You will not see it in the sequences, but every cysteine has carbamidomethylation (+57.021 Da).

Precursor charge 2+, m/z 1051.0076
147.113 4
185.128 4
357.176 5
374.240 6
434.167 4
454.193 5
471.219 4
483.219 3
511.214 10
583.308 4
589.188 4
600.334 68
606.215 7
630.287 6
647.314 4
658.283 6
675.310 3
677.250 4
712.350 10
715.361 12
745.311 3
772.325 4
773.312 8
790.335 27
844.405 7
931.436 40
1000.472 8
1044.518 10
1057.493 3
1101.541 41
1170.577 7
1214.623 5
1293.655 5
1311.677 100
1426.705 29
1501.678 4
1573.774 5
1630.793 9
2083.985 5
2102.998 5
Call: no confident match

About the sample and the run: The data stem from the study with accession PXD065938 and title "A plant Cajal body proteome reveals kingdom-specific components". Sample origin: Nicotiana benthamiana. The proteins underwent trypsin digestion. The peak lists were processed by MaxQuant, which moves fragments of known charge to their 1+ m/z.